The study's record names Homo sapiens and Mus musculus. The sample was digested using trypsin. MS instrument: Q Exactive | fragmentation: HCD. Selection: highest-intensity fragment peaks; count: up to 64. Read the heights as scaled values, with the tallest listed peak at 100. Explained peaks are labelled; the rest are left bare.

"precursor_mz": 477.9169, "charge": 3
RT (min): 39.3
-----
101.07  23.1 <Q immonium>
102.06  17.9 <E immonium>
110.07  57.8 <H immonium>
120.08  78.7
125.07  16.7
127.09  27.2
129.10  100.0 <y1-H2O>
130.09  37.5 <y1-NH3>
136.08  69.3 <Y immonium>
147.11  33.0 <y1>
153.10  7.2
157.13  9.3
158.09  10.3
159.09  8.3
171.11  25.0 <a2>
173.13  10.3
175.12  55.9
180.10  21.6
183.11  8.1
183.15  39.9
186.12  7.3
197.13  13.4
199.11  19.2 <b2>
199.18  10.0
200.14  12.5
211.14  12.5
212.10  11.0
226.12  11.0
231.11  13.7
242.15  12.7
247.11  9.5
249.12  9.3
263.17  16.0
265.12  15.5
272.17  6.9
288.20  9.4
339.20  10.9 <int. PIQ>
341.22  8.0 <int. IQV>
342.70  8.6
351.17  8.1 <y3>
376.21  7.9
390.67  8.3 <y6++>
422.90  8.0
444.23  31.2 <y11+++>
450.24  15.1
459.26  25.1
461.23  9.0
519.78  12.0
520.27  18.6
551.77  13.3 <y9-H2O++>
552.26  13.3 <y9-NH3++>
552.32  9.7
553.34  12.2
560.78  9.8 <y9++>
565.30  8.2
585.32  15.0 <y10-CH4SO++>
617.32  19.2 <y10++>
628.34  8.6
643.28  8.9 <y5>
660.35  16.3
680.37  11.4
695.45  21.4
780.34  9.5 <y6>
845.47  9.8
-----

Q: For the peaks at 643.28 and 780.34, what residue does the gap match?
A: The separation is 137.06, consistent with histidine (H) at residue mass 137.06.

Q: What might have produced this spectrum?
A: TPIQVLHEYGM(+15.99)K
Est. probability: 99%